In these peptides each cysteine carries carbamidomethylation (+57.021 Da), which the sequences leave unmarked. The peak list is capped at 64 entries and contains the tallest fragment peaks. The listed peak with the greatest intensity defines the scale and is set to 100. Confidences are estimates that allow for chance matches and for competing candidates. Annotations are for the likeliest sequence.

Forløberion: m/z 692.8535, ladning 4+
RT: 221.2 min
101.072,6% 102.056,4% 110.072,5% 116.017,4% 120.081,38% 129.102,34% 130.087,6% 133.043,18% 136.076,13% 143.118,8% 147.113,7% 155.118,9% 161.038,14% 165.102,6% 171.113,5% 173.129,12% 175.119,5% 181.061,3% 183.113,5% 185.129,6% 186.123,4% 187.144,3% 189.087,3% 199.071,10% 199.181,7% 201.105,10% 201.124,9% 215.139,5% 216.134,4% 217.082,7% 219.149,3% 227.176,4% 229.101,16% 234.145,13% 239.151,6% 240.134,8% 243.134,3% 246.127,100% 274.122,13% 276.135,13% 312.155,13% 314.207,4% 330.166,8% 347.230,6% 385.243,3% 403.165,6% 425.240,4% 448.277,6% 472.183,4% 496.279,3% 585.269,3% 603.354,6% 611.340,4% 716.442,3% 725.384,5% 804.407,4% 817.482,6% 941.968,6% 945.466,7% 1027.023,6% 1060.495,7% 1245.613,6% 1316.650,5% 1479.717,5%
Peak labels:
a2: 246.127
imm F: 120.081
y1-H2O: 129.102
a1: 133.043
y2: 234.145
imm Y: 136.076
int. FQ: 276.135
b2: 274.122
int. IES-H2O: 312.155
int. SL-CO: 173.129
int. ES-H2O: 199.071
int. SL: 201.124
int. IES: 330.166
int. AV-CO: 143.118
y1: 147.113
int. LI-CO: 199.181
y8: 945.466
int. ES: 217.082
y9: 1060.495
y4: 448.277
y11: 1245.613
int. IA: 185.129
y3: 347.230
imm Q: 101.072
y16(2+): 941.968
y18(2+): 1027.023
b3: 403.165
y1-NH3: 130.087
y13: 1479.717
int. TL: 215.139
y12: 1316.650
y6: 725.384
int. SL-H2O: 183.113
int. AV: 171.113
b4-H2O: 472.183
imm E: 102.056
int. LI: 227.176
y14(2+): 804.407
y2-H2O: 216.134
int. SLI: 314.207
int. GK: 186.123
y5: 611.340
int. TL-CO: 187.144
b5-H2O: 585.269
int. ES-CO: 189.087
int. IE: 243.134
int. SLIA: 385.243
Candidate: CIESLIAVFQKYAGKDGYNYTLSK (confident)
Elemental formula: C126H194N30O38S | Intensity explained: 81% | Backbone bonds with an ion: 16 of 23 | Protein match: Protein S100-A11 (S100A11, P31949) | Location: 13-36 | Species: Homo sapiens | Observed mass: 2767.385 Da | Order taken from the database: C1-I2, S4-I6, A7-V8, F9-Q10, G14-K15, G17-Y18

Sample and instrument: The sample derives from Homo sapiens. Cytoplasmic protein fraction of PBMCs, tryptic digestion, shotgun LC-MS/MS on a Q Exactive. Sample conditions: material: peripheral blood mononuclear cells; treatment: inflammatory stimulation; extract: cytoplasmic protein fraction; method: Q Exactive, shotgun LC-MS/MS. The sample was digested using trypsin. The technique used to fragment the peptides was HCD.